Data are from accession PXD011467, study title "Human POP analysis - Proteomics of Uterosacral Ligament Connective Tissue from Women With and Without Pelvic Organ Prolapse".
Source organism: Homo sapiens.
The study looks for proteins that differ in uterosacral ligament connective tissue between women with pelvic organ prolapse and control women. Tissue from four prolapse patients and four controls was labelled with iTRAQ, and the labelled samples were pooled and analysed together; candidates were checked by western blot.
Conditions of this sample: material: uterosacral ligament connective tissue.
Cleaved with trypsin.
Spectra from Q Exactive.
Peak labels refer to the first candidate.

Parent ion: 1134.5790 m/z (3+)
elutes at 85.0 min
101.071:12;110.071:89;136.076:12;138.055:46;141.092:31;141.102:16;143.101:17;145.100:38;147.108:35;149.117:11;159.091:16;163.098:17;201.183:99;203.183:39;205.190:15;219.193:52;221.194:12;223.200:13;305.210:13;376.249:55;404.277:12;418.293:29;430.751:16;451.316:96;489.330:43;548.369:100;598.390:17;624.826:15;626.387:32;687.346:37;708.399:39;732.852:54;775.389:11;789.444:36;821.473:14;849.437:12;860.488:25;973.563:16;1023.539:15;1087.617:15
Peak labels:
- 451.316: y1
- 548.369: y2
- 708.399: y3
- 821.473: y4
- 1023.539: y6
- 376.249: b1
- 489.330: b2
- 626.387: b3
- 789.444: b4
- 860.488: b5
- 430.751: b5++
- 973.563: b6
- 1087.617: b7
- 732.852: b10++
- 598.390: a3
- 101.071: imm Q
- 110.071: imm H
- 136.076: imm Y
- 305.210: cleaved tag
Sequences that fit: {"[+304.2054]-AIHYALNC[+57.0215]C[+57.0215]GLAGGVEQFISDIC[+57.0215]PK[+304.2054]": "99%"}
Chemical formula: C135[13C]14H237N39[15N]2O43S3
Error: -1.2 ppm
Explained intensity: 55%
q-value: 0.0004
Protein match: CD9 antigen (CD9, P21926)
Residues: 145-169
Taxon: Homo sapiens
Residues the ladder does not order: C8-G10, L11-I19, S20-D21